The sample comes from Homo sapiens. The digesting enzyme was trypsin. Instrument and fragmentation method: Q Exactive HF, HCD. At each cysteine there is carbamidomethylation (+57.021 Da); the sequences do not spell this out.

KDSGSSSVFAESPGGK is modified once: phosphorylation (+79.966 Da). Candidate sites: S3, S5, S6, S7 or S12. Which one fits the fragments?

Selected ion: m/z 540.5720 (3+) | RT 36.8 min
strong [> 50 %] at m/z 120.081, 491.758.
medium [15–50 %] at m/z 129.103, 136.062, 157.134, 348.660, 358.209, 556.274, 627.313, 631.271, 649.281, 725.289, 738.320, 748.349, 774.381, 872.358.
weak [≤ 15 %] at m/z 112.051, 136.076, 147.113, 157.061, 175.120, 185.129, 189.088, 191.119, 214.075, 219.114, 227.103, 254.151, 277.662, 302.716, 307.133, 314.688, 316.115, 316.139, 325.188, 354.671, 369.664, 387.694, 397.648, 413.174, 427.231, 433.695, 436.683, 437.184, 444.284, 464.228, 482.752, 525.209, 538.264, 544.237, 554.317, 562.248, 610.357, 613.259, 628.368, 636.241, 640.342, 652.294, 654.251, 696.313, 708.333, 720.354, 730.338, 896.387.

The assignment to S12 agrees with b7 at 649.281, y7 at 725.289 and b8 at 748.349, while the assignment to S7 does not. There is a fit between b7 at 649.281, y7 at 725.289 and b8 at 748.349 and S12, and none between b7 at 649.281, y7 at 725.289 and b8 at 748.349 and S6. Fits S12, not S5: b7 at 649.281, y7 at 725.289 and b8 at 748.349. KDSGSSSVFAES(ph)PGGK, modified at S12.

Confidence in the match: 99%
Fragment ions:
- 120.08: Imm-F
- 129.10: y1-H2O
- 147.11: y1
- 191.12: internal FA-CO
- 219.11: internal FA
- 227.10: b2-NH3
- 316.14: b7-H2O 2+
- 358.21: y4
- 387.69: y8-H3PO4 2+
- 427.23: y5-H3PO4
- 436.68: y8 2+
- 437.18: y8 2+ isotope
- 525.21: y5
- 544.24: b6-H2O
- 556.27: y6-H3PO4
- 562.25: b6
- 627.31: y7-H3PO4
- 631.27: b7-H2O
- 636.24: y6-H2O
- 649.28: b7
- 654.25: y6
- 720.35: a8
- 725.29: y7
- 730.34: b8-H2O
- 748.35: b8
- 774.38: y8-H3PO4
- 872.36: y8